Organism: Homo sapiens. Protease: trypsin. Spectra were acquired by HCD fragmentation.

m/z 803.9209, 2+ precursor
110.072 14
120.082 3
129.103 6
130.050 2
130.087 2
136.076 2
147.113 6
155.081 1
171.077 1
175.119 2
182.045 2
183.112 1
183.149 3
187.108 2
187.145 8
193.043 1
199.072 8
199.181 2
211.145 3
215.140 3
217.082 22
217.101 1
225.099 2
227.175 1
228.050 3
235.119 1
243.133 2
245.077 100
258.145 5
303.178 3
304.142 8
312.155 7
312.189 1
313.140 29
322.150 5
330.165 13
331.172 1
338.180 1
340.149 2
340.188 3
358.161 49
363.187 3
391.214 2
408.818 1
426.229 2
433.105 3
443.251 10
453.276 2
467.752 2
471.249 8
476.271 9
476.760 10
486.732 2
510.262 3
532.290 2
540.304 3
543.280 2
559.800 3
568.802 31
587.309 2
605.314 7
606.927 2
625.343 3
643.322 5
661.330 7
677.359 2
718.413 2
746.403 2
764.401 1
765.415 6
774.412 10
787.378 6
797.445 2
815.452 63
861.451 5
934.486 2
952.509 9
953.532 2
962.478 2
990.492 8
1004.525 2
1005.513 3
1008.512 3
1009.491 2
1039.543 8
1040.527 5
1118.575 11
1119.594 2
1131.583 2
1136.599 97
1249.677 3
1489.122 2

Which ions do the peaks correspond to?
y_1 +K (147.113); y_3 +SE (363.187); y_4 +L (476.271); y_5 +E (605.314); y_7 +PL (815.452); y_8 +H (952.509); y_8^2 (476.760); y_9 +S (1039.543); y_10 +P (1136.599); y_10^2 (568.802); y_11 +L (1249.677); y_11^2 (625.343); y_13^2 +EL (746.403); b_2 +N[Deamidated]E (245.077); b_3 +L (358.161); b_4 +L (471.249); y_1-H2O (129.103); y_1-NH3 (130.087); y_2-H2O (258.145); y_5-H2O (587.309); y_7-H2O (797.445); y_8-H2O^2 (467.752); y_10-H2O (1118.575); y_10-H2O^2 (559.800); b_2-NH3 (228.050); b_3-H2O (340.149); a_2 (217.082); a_3 (330.165); a_4 (443.251); internal LP-CO (183.149); internal LL-CO (199.181); internal LP (211.145); internal EL-CO (215.140); internal SH (225.099); internal LL (227.175); internal HP (235.119); internal EL (243.133); internal PSH-H2O (304.142); internal PSH (322.150); internal PLE (340.188); internal PSHPL (532.290); internal PLELS (540.304); internal PSHPLE (661.330); immonium H (110.072)

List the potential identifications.
N[Deamidated]ELLPSHPLELSEK
Match probability: 0.99

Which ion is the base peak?
m/z 245.077 corresponds to b_2, i.e. the first 2 residues (NE), charge 1+.

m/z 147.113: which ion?
Identity of m/z 147.113: y_1 - the last residue (K), charge 1+.